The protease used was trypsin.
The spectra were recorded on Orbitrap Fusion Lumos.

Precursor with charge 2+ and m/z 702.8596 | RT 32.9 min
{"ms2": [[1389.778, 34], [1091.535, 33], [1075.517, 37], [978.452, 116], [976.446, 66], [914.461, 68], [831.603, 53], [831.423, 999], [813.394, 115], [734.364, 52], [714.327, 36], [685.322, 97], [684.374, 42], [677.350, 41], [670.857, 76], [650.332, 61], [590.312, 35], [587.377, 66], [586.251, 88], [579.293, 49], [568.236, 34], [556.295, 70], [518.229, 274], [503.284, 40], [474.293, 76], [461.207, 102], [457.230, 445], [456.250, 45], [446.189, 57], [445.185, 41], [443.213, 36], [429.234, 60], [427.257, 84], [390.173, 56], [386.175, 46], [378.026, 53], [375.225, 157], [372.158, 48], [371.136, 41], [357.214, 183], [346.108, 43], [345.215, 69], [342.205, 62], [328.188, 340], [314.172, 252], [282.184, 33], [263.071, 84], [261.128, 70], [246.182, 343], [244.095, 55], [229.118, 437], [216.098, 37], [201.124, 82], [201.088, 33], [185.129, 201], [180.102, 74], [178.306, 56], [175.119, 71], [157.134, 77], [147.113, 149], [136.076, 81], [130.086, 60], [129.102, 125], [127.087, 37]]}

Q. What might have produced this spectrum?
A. {"IAELM[Oxidation]PGSSGAEVK": "99%"}

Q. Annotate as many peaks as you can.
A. 831.42 = y9+ | 229.12 = int(EV) | 246.18 = y2+ | 314.17 = b3+ | 185.13 = b2+ | 357.21 = y3-H2O+ | 375.23 = y3+ | 147.11 = y1+ | 129.10 = y1-H2O+ | 978.45 = y10+ | 461.21 = int(AELM[Oxidation]) | 427.26 = b4+ | 201.12 = int(EV-CO) | 157.13 = a2+ | 670.86 = parent-CH4SO++ | 261.13 = int(LM[Oxidation]) | 914.46 = y10-CH4SO+ | 130.09 = y1-NH3+ | 429.23 = y4-NH3+ | 390.17 = int(ELM[Oxidation]) | 734.36 = y8+ | 372.16 = int(ELM[Oxidation]-H2O) | 677.35 = y7+ | 503.28 = y5+ | 216.10 = int(SGA) | 590.31 = y6+ | 1091.54 = y11+ | 201.09 = int(AE)

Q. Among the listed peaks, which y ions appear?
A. y1, y2, y3, y5, y6, y7, y8, y9, y10 and y11.

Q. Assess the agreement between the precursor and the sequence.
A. The theoretical m/z is 702.8556, which gives an error of +5.7 ppm.

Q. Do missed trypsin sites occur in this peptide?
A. The peptide contains none.